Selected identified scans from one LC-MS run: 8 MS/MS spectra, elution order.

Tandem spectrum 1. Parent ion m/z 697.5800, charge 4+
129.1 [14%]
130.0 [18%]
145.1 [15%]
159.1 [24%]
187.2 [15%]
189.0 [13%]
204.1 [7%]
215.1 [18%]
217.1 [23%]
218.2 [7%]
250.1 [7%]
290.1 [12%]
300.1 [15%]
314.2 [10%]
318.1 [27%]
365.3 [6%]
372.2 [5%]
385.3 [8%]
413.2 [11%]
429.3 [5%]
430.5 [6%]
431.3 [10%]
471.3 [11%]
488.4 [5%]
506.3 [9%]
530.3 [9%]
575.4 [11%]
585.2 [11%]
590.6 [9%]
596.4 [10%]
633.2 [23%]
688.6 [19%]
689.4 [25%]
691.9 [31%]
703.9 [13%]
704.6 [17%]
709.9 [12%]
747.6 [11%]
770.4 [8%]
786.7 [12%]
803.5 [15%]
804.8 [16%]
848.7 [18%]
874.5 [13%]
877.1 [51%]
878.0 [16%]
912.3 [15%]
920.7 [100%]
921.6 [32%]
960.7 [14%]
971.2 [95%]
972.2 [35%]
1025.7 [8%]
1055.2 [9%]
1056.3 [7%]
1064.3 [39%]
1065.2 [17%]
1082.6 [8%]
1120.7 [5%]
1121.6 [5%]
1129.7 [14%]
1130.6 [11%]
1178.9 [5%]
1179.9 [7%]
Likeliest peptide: TDTLVMWTSGSSQNDTHKDRPPEGK 99%
Molecular formula: C116H183N35O43S
Calculated monoisotopic mass: 2786.2930 Da
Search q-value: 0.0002
Order taken from the database: T1-D2, S12-P21, P22-E23, G24-K25
Peak labels: y17++ = 920.7, y18++ = 971.2, y16++ = 877.1, y19++ = 1064.3, b3+ = 318.1, W immonium = 159.1, b2+ = 217.1, y1-NH3+ = 130.0, y15++ = 848.7, y14++ = 804.8, y2-NH3+ = 187.2, b3-H2O+ = 300.1, b15-H2O++ = 803.5, y20++ = 1129.7, y1-H2O+ = 129.1, a2+ = 189.0, y19+++ = 709.9, y21+++ or b21+++ = 786.7, a3+ = 290.1, b4-H2O+ or y4-NH3+ = 413.2, y16+++ = 585.2, b4+ = 431.3, b5+ = 530.3, b21++ = 1179.9, y2+ = 204.1, y20-H2O++ = 1120.7

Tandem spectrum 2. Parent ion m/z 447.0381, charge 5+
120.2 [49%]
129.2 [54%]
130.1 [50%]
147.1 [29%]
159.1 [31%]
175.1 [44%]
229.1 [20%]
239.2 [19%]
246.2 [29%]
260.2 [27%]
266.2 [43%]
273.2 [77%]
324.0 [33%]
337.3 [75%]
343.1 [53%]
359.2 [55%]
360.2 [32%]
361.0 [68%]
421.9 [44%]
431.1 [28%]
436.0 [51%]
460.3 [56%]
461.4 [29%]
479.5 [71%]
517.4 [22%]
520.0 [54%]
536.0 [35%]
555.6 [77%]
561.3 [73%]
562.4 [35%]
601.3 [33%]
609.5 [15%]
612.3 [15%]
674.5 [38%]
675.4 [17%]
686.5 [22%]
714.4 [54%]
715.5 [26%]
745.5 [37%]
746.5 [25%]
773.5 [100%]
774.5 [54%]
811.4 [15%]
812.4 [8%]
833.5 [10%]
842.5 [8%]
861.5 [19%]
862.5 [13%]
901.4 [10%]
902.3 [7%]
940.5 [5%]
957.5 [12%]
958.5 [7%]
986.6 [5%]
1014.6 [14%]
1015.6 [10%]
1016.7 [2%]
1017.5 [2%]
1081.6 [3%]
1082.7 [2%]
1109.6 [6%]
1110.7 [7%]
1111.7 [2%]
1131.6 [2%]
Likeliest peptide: NWPSRPYLFLDSTHKELK 99%
Molecular formula: C104H155N27O28
Calculated monoisotopic mass: 2230.1535 Da
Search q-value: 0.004
Order taken from the database: N1-P3, S4-Y7, S12-H14, K15-E16
Peak labels: a2+ = 273.2, y8++ = 479.5, y1-H2O+ = 129.2, F immonium = 120.2, y7++ = 421.9, y9++ = 536.0, W immonium = 159.1, y1+ = 147.1, y2+ = 260.2, b11-H2O++ = 686.5, y4+ = 517.4, y10++ = 609.5, y15+++ = 612.3, b8+ = 1014.6, y8+ = 957.5, b7+ = 901.4, b8+ isotope = 1015.6, y7+ = 842.5, b7+ isotope = 902.3, y8+ isotope = 958.5, y8-NH3+ = 940.5

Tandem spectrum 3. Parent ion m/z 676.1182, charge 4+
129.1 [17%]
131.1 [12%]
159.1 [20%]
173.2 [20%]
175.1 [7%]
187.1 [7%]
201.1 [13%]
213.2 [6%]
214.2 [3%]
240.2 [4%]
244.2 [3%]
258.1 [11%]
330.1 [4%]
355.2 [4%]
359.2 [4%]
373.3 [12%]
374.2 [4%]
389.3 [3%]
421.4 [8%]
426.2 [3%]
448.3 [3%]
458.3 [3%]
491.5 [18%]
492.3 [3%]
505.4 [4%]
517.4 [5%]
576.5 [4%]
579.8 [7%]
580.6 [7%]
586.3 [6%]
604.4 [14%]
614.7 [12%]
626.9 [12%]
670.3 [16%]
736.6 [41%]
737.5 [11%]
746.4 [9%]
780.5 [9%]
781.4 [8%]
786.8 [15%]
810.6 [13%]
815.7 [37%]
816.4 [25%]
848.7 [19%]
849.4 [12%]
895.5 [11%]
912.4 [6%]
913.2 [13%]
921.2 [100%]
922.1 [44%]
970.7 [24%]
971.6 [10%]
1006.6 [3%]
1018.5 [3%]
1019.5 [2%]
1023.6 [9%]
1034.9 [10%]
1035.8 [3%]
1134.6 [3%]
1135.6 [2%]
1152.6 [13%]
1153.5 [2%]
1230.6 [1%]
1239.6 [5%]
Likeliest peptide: SAVSCSVKVPASNPTDITFLKPQRR 90%
Molecular formula: C117H197N35O36S
Calculated monoisotopic mass: 2700.4381 Da
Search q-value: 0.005
Order taken from the database: S1-A2, S6-V7, P10-N13, P14-D16, I17-R24
Peak labels: y16++ = 921.2, y12++ = 736.6, y22+++ = 815.7, y17++ = 970.7, b2+ = 159.1, b4++ = 173.2, y23+++ = 848.7, y12+++ = 491.5, y21+++ = 786.8, a2+ = 131.1, y16+++ = 614.7, b3+ = 258.1, y18++ = 1034.9, y9++ = 579.8, y1+ = 175.1, b3-H2O+ = 240.2, b5+ = 448.3, b13+ = 1230.6

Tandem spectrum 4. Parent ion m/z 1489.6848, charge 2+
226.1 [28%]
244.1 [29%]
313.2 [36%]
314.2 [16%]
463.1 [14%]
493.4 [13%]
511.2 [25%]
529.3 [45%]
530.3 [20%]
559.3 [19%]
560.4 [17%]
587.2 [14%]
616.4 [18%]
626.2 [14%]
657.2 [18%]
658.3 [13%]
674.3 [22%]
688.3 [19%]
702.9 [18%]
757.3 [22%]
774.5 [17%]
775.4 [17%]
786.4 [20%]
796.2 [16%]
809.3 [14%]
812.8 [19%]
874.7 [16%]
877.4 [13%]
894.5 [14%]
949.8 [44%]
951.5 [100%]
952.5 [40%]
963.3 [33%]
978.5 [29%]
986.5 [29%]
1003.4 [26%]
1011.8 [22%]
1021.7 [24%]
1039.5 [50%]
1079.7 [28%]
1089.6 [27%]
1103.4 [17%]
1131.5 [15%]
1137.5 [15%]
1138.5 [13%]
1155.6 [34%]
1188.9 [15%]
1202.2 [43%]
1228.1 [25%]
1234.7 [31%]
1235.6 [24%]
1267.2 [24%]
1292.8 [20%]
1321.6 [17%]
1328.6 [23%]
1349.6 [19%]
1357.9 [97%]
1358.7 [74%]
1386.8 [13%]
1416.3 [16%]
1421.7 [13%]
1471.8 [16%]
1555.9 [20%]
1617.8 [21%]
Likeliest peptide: YTPQSPTYTPSSPSYSPSSPSYSPTSPK 90%
Molecular formula: C133H192N30O48
Calculated monoisotopic mass: 2977.3505 Da
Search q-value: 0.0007
Order taken from the database: Y1-T2, P3-P6, Y8-T9, P10-P13, S14-Y15, P20-Y22, P24-S26, P27-K28
Peak labels: y26++ = 1357.9, b9+ = 1039.5, y5+ = 529.3, y3-H2O+ = 313.2, y9+ = 963.3, y12+ = 1234.7, y2+ = 244.1, y2-H2O+ = 226.1, y5-H2O+ = 511.2, y12+ isotope = 1235.6, b6+ = 674.3, b7-H2O+ = 757.3, y5+ isotope = 530.3, y15++ = 786.4, b5-H2O+ = 559.3, y6+ = 616.4, b6-NH3+ = 657.2, y13+ = 1321.6, b7+ = 775.4, y11+ = 1137.5, y11+ isotope = 1138.5

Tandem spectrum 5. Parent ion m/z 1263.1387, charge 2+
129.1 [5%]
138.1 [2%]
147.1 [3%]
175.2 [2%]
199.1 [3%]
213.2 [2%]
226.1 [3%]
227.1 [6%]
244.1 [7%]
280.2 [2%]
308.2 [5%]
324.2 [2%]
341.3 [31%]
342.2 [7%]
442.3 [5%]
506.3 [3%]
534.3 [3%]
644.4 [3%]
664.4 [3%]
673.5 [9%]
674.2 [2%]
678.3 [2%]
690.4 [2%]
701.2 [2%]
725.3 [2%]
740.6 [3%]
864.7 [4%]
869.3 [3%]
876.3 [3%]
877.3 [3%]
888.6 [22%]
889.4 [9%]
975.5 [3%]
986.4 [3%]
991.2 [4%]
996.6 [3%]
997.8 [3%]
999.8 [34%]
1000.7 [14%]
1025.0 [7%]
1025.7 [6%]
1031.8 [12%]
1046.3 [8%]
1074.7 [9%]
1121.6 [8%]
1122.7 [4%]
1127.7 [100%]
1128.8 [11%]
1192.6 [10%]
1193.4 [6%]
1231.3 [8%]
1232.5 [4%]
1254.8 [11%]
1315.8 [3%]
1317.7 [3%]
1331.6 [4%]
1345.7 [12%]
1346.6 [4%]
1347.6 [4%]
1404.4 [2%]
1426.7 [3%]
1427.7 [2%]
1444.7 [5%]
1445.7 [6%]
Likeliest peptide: KGPQTVNSSSIYSMYLQQATPPK 90%
Molecular formula: C111H177N29O36S
Calculated monoisotopic mass: 2524.2632 Da
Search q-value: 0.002
Order taken from the database: K1-N7, Y12-A19
Peak labels: y3+ = 341.3, y2+ = 244.1, y2-NH3+ = 227.1, y4+ = 442.3, y1-H2O+ = 129.1, b13-H2O+ = 1331.6, y1+ = 147.1, y2-H2O+ = 226.1, b10+ = 986.4, y12+ = 1426.7, b7+ = 725.3, y3-NH3+ = 324.2, y12+ isotope = 1427.7

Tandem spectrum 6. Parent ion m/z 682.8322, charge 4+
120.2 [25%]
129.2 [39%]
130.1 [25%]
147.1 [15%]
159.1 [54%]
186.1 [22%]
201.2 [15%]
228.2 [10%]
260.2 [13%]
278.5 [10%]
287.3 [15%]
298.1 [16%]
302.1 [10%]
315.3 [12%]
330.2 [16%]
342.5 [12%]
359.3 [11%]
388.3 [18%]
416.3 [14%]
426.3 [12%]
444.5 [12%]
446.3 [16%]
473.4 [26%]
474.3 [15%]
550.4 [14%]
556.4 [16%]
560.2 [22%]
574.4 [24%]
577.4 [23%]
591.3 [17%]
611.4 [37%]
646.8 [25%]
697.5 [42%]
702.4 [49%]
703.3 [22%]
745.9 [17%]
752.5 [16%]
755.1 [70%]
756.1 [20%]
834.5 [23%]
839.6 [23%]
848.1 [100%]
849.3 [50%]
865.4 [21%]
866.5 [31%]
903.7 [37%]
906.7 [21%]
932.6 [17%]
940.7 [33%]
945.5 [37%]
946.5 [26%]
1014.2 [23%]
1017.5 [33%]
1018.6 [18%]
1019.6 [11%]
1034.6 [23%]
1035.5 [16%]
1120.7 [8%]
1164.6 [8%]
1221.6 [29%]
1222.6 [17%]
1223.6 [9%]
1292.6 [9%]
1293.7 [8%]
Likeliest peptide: KWTGTQFGQWDTAGFENEEQKLK 99%
Molecular formula: C123H178N32O39
Calculated monoisotopic mass: 2727.2929 Da
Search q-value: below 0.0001
Order taken from the database: K1-W2, G8-Q9, E16-K21
Peak labels: y14++ = 848.1, y13++ = 755.1, W immonium = 159.1, b6+ = 702.4, y12++ = 697.5, y1-H2O+ = 129.2, y16++ = 940.7, y8+ = 1017.5, y10+ = 1221.6, b4+ = 473.4, F immonium = 120.2, y11++ = 646.8, b5+ = 574.4, y17++ = 1014.2, b9+ = 1034.6, b6+ isotope = 703.3, y3+ or a3+ = 388.3, y8+ isotope = 1018.6, y10+ isotope = 1222.6, b9+ isotope = 1035.5, b5-H2O+ = 556.4, y1+ = 147.1, a2+ = 287.3, b3+ = 416.3, y2+ = 260.2, b2+ = 315.3, y11+ = 1292.6, y9+ = 1164.6, y11+ isotope = 1293.7

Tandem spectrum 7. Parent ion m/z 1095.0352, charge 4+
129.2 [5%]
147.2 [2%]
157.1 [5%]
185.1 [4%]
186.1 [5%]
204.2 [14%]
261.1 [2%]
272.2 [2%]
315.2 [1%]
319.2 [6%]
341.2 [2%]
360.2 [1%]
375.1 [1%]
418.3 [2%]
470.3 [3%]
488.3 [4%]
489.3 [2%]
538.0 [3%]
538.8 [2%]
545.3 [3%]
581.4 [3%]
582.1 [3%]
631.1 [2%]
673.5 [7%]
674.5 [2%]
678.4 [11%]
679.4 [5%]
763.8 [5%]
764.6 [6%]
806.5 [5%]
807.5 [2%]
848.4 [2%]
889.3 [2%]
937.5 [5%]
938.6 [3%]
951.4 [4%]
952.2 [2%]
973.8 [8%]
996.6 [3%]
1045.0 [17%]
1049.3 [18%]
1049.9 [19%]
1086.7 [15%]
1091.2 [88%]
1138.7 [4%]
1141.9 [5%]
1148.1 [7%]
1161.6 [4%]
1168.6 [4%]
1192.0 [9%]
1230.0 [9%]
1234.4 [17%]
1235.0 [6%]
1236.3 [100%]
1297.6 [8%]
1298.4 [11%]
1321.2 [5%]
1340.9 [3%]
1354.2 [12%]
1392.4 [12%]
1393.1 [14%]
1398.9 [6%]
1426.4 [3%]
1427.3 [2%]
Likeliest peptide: ALSSEGKPYVTKEELYQNLTREQADYCVSHMKPYVDGK 99%
Molecular formula: C192H298N50O63S2
Calculated monoisotopic mass: 4376.1093 Da
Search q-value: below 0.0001
Order taken from the database: A1-L2, S4-E5, P8-D25, Y26-V28, P33-Y34
Peak labels: b32+++ = 1234.4, y2+ = 204.2, b36+++ or y36-H2O+++ = 1392.4, y6+ = 678.4, y31-H2O+++ or y31-NH3+++ = 1230.0, y33+++ = 1297.6, b7+ = 673.5, y3+ = 319.2, y1-H2O+ = 129.2, y8+ = 937.5, y13++ = 763.8, y7+ = 806.5, a2+ = 157.1, y6+ isotope = 679.4, y2-H2O+ = 186.1, b2+ = 185.1, b5+ = 488.3, y10+ = 1161.6, y9++ = 538.0, b25++ = 1426.4, b5-H2O+ = 470.3, y8+ isotope = 938.6, b6+ = 545.3, y7+ isotope = 807.5, b7+ isotope = 674.5, y4+ = 418.3, b3+ = 272.2, y1+ = 147.2

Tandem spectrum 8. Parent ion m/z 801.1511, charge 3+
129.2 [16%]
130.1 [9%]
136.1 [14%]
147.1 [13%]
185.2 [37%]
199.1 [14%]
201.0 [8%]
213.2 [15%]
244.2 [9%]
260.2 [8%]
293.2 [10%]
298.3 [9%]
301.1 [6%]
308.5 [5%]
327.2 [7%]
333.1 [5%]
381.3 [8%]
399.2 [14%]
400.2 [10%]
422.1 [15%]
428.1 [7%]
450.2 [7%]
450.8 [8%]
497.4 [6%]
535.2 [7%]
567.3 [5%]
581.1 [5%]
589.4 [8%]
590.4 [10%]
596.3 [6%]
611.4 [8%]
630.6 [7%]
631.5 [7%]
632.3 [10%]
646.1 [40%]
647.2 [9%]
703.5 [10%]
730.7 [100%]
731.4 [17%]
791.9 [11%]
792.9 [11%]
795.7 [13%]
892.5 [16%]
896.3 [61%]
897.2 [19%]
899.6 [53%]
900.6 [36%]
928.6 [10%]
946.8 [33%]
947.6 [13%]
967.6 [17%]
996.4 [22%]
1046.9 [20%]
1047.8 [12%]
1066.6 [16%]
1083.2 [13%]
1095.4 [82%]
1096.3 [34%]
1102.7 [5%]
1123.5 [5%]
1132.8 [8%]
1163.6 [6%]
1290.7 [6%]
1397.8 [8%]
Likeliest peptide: VIPTVTPAKPKQEIPVLGSISVK 99%
Molecular formula: C111H193N27O31
Calculated monoisotopic mass: 2400.4356 Da
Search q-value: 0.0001
Order taken from the database: V1-I2, P7-P10, Q12-I14, P15-V16, G18-I20, S21-V22
Peak labels: y21+++ = 730.7, y21++ = 1095.4, y17++ = 896.3, y9+ = 899.6, a2+ = 185.2, y9+ isotope = 900.6, y18++ = 946.8, y19++ = 996.4, y20++ = 1046.9, y1-H2O+ = 129.2, b2+ = 213.2, y1+ = 147.1, y7+ = 703.5, y6+ = 590.4, b11+ = 1132.8, b6+ = 611.4, y13+ = 1397.8, y9++ = 450.2, y3+ = 333.1

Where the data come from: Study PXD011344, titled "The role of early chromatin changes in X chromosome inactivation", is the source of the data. Organism: Mus musculus. Recorded for this sample: strain: TX1072 female embryonic stem cell line or derived clone; material: embryonic stem cell nuclear extract; extract: anti-FLAG immunoprecipitation, on-bead digest. Proteolysis was carried out with trypsin. The instrument in this experiment was Orbitrap Fusion; ions were fragmented by HCD. Fragment tolerance: 0.5 m/z.